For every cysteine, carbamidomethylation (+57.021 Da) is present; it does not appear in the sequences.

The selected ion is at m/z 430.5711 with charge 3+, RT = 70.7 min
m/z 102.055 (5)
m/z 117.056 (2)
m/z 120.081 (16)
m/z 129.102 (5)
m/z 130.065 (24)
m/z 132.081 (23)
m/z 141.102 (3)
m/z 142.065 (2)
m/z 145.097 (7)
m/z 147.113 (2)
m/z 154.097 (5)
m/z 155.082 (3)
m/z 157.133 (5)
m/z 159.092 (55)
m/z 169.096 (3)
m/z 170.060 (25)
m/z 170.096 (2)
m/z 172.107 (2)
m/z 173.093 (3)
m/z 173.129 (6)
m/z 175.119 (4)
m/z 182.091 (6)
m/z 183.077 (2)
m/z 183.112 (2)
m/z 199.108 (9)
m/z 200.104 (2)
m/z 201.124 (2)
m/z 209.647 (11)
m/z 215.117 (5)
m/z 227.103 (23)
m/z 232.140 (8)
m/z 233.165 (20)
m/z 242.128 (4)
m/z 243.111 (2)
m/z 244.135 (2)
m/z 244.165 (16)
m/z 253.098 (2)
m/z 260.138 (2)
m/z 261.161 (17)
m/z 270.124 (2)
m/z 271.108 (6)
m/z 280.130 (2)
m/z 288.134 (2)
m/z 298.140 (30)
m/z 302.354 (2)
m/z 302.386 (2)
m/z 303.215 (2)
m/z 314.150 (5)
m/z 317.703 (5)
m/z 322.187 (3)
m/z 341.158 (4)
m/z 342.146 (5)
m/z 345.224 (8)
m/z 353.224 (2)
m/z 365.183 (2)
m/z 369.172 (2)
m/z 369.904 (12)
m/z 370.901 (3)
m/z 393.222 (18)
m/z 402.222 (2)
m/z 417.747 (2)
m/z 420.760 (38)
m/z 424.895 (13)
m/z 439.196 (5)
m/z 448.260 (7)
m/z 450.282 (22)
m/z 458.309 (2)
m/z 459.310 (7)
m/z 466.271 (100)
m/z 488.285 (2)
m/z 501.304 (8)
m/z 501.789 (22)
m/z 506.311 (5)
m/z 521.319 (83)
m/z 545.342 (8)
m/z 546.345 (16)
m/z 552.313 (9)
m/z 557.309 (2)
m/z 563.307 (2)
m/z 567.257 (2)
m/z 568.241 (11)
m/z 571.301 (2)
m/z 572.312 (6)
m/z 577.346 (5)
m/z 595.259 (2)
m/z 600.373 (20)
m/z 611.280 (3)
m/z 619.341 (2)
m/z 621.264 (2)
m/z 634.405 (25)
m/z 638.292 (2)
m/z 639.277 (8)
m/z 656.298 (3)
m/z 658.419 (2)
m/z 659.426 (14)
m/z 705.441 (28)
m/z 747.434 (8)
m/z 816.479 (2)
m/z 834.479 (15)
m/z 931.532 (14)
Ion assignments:
imm. E: 102.06
imm. F: 120.08
y1-H2O: 129.10
int. AP-CO: 141.10
int. TA-CO: 145.10
y1: 147.11
int. TA-H2O: 155.08
imm. W: 159.09
int. AP: 169.10
int. TA: 173.09
int. PE-CO: 199.11
int. PE: 227.10
a2: 260.14
y4^2: 261.16
b2-H2O: 270.12
int. APE-H2O: 280.13
b2: 288.13
int. APE: 298.14
y2: 303.22
y5^2: 317.70
b3-H2O: 341.16
y6^2: 353.22
y7^2: 417.75
precursor-NH3^3: 424.90
y3: 450.28
y8^2: 466.27
y9^2: 501.79
y4: 521.32
y10^2: 552.31
b5-H2O: 567.26
y5: 634.41
b6-H2O: 638.29
b6: 656.30
y6: 705.44
y7-H2O: 816.48
y7: 834.48
y8: 931.53
Best hit: WTAPEAIAFRK (99%)
Modifications: none
Theoretical neutral mass: 1288.6928 Da
Precursor error: -1.0 ppm
Backbone bonds with an ion: 10 of 10
Observed mass: 1288.691 Da
Stretches of unproven order: none

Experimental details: The origin of the sample is Homo sapiens. The protease used was trypsin. Note that fragmentation was by HCD.